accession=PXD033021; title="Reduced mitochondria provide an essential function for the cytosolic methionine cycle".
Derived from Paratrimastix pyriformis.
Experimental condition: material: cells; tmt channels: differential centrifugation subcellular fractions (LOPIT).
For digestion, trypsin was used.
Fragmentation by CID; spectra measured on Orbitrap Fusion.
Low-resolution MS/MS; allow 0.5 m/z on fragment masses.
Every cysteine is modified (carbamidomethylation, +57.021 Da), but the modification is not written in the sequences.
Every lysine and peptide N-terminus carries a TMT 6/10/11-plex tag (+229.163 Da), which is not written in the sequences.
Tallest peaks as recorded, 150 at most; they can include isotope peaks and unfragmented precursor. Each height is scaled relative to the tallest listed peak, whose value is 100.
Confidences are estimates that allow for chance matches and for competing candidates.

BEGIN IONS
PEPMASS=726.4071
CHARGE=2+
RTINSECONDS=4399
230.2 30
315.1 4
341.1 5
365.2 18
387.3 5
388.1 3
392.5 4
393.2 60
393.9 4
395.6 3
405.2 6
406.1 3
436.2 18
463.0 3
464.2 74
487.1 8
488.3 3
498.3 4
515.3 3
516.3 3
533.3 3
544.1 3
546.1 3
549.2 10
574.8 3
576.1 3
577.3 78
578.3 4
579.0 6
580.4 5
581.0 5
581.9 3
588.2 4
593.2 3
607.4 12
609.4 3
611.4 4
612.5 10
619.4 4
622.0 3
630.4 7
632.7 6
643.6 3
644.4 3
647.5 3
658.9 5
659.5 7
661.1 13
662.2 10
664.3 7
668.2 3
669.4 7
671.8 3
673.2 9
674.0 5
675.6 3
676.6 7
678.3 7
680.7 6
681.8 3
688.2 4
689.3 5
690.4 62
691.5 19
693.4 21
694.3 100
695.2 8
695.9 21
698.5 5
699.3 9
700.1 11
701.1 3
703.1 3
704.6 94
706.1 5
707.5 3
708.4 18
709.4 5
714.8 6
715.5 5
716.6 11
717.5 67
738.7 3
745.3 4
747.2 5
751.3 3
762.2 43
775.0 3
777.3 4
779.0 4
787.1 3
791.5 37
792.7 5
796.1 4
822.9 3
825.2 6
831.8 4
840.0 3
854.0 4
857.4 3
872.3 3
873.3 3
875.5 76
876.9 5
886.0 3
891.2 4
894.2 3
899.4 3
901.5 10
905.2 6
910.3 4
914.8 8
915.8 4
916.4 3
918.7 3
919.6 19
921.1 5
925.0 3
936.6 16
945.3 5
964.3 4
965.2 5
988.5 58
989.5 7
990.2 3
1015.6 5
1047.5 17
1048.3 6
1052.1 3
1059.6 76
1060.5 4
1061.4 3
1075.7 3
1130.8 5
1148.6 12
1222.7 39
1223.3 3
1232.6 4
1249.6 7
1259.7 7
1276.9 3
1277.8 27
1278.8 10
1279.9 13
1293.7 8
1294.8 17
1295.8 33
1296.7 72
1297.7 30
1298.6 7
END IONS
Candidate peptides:
* YAIITQQTER (99%)
Modified residues: only the fixed ones
Molecular formula: C61[13C]4H107N16[15N]O20
Calculated monoisotopic mass: 1450.7983 Da
Bond coverage: 9 of 9
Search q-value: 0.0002
Ions assigned: 365.2 a1 | 393.2 b1 | 405.2 y3 | 436.2 a2 | 464.2 b2 | 533.3 y4 | 549.2 a3 | 577.3 b3 | 578.3 b3 iso1 | 661.1 y5 | 690.4 b4 | 691.5 b4 iso1 | 717.5 prec-18(2+) | 762.2 y6 | 791.5 b5 | 875.5 y7 | 901.5 b6-18 | 919.6 b6 | 988.5 y8 | 989.5 y8 iso1 | 1047.5 b7 | 1048.3 b7 iso1 | 1059.6 y9 | 1060.5 y9 iso1 | 1148.6 b8 | 1259.7 b9-18 | 1277.8 b9 | 1278.8 b9 iso1